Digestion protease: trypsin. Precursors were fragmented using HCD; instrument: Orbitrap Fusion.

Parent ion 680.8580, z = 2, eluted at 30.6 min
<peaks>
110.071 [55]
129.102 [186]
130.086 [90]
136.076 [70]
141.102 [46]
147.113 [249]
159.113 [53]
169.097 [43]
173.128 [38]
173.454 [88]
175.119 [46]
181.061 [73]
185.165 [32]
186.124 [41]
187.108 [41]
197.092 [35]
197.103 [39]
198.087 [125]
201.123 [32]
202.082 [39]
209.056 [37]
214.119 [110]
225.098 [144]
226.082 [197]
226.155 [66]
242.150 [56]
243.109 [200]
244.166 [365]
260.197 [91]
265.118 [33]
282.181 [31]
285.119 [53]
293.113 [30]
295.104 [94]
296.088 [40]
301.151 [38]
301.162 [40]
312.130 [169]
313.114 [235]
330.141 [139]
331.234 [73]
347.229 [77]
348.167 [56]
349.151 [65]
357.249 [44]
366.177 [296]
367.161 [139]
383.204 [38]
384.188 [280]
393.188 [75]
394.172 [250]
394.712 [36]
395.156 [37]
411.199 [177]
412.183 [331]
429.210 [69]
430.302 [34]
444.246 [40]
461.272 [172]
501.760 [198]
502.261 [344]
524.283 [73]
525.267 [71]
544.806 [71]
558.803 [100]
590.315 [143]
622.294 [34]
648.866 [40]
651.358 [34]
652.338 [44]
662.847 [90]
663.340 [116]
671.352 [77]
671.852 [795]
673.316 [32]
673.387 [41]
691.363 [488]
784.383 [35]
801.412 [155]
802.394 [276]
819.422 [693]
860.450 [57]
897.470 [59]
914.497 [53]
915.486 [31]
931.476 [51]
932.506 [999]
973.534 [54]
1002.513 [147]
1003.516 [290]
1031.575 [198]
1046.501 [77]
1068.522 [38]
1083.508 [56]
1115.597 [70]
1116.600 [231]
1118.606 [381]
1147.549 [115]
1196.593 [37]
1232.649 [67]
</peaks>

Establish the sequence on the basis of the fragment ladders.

Precursor record: m/z 680.8580 | charge 2+ | neutral mass 1359.701 Da.

Series: y; read from: C-terminus; start: water plus a proton (19.018):
y1 147.113: +128.095 = K
y2 260.197: +113.084 = L/I
y3 347.229: +87.032 = S
y4 461.272: +114.043 = N
y5 590.315: +129.043 = E
y6 691.363: +101.048 = T
y7 819.422: +128.059 = Q
y8 932.506: +113.084 = L/I
y9 1031.575: +99.069 = V
y10 1118.606: +87.031 = S
y11 1232.649: +114.043 = N
Interval from the last y ion to the full peptide (MH+): 128.06 = Q

With a proton (1.007) as the starting point, the b ladder from the N-terminus reads:
b2 243.109: +242.102 = a gap, perhaps N + Q
b3 330.141: +87.032 = S
b4 429.210: +99.069 = V

The assignment is QNSVIQTENSLK, and calculation gives its mass as 1359.699 Da. The ladders do not distinguish L from I.

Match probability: 99%
Matched peaks:
129.102: y1-H2O
130.086: y1-NH3
147.113: y1
159.113: int. SV-CO
169.097: int. SV-H2O
173.128: int. SL-CO
187.108: int. SV
201.123: int. SL
202.082: int. NS
225.098: b2-H2O
226.082: b2-NH3
242.150: int. IQ
243.109: b2
260.197: y2
301.151: int. NSV
312.130: b3-H2O
313.114: b3-NH3
330.141: b3
347.229: y3
411.199: b4-H2O
412.183: b4-NH3
429.210: b4
444.246: y4-NH3
461.272: y4
524.283: b5-H2O
525.267: b5-NH3
590.315: y5
652.338: b6-H2O
671.852: p-H2O^2+
691.363: y6
801.412: y7-H2O
802.394: y7-NH3
819.422: y7
914.497: y8-H2O
915.486: y8-NH3
932.506: y8
1031.575: y9
1083.508: b10-H2O
1118.606: y10
1196.593: b11-H2O
1232.649: y11
Probable co-eluting peptide: VNTDEEQDVAIK (2+, m/z 680.83): b2 214.119, y3 331.234, y4 430.302, y6 673.387, y8 931.476, y9 1046.501, y10 1147.549